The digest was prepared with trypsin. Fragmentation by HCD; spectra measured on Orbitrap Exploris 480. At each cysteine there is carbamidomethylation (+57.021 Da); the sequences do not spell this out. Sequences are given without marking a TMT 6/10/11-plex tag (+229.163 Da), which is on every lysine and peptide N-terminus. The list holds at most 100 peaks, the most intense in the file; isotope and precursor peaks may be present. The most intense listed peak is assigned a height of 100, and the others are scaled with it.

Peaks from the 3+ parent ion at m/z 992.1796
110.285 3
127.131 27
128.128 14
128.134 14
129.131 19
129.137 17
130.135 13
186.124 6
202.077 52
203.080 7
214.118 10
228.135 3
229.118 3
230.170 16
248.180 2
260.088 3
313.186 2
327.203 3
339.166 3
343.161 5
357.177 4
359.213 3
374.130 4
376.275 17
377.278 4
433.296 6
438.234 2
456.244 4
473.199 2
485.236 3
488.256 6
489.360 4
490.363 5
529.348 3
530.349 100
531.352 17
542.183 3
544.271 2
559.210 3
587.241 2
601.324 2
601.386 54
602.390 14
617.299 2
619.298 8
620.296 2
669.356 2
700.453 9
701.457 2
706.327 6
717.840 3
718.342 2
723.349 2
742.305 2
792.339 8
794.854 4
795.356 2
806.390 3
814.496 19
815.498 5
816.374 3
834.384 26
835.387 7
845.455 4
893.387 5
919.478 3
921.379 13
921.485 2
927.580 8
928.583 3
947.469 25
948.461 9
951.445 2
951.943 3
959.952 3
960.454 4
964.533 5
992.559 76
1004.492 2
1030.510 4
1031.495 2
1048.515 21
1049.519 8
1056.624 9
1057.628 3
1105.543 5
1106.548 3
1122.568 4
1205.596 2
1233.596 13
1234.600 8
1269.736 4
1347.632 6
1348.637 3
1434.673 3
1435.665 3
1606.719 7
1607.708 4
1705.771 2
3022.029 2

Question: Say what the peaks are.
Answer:
m/z 376.28: y1
m/z 433.30: y2
m/z 530.35: y3
m/z 601.39: y4
m/z 700.45: y5
m/z 814.50: y6
m/z 927.58: y7
m/z 1056.62: y8
m/z 1269.74: y10
m/z 359.21: b1
m/z 488.26: b2
m/z 619.30: b3
m/z 706.33: b4
m/z 834.38: b5
m/z 947.47: b6
m/z 1048.52: b7
m/z 1105.54: b8
m/z 1233.60: b9
m/z 1347.63: b10
m/z 1434.67: b11
m/z 1606.72: b13
m/z 1705.77: b14
m/z 816.37: b5-H2O
m/z 1030.51: b7-H2O
m/z 1031.50: b7-NH3
m/z 806.39: a5
m/z 919.48: a6
m/z 1205.60: a9
m/z 186.12: int. VN-CO
m/z 214.12: int. VN
m/z 228.14: int. IN
m/z 229.12: int. VE
m/z 260.09: int. SGD
m/z 313.19: int. VNV
m/z 327.20: int. INV
m/z 339.17: int. EIN-H2O
m/z 343.16: int. NVE
m/z 357.18: int. EIN
m/z 374.13: int. NSGD
m/z 456.24: int. NVEI
m/z 230.17: tag ion
m/z 127.13: reporter
m/z 128.13: reporter
m/z 128.13: reporter
m/z 129.13: reporter
m/z 129.14: reporter
m/z 130.14: reporter
m/z 377.28: y1 iso1
m/z 531.35: y3 iso1
m/z 602.39: y4 iso1
m/z 620.30: b3 iso1
m/z 701.46: y5 iso1
m/z 815.50: y6 iso1
m/z 835.39: b5 iso1
m/z 928.58: y7 iso1
m/z 1049.52: b7 iso1
m/z 1057.63: y8 iso1
m/z 1106.55: b8 iso1
m/z 1234.60: b9 iso1
m/z 1348.64: b10 iso1
m/z 1435.67: b11 iso1

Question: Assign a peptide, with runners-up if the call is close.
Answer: {"EEMSQLTGQNSGDVNVEINVAPGK": 0.99}

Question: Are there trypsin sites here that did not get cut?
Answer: No.

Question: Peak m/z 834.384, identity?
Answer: At m/z 834.384 the ion is b5, which denotes the first 5 residues (EEMSQ), charge 1+.

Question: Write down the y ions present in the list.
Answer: y1, y2, y3, y4, y5, y6, y7, y8 and y10.